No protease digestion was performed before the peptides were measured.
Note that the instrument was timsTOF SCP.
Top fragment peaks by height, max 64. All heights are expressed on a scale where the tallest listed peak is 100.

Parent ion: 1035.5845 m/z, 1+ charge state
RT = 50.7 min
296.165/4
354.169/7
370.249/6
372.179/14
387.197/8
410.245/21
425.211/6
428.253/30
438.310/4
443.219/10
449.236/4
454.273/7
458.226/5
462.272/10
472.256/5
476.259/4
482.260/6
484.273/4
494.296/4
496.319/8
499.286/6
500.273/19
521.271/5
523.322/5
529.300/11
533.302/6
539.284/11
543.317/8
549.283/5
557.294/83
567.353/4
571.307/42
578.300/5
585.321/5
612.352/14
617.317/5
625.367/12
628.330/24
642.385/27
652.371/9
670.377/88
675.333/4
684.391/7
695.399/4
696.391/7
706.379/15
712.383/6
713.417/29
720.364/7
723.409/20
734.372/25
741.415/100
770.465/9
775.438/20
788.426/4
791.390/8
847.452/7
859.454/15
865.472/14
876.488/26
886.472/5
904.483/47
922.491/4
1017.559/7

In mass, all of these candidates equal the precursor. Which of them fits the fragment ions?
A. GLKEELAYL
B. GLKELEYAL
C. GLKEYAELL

A

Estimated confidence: 99%
What each peak is:
354.17: EEL-H2O internal
372.18: EEL internal
410.25: b4-H2O
428.25: b4
443.22: EELA internal
500.27: LKEE internal
529.30: a5
539.28: b5-H2O
557.29: b5
642.39: a6
652.37: b6-H2O
670.38: b6
713.42: a7
723.41: b7-H2O
741.42: b7
847.45: y7-H2O
865.47: y7
876.49: a8
886.47: b8-H2O
904.48: b8
1017.56: p-H2O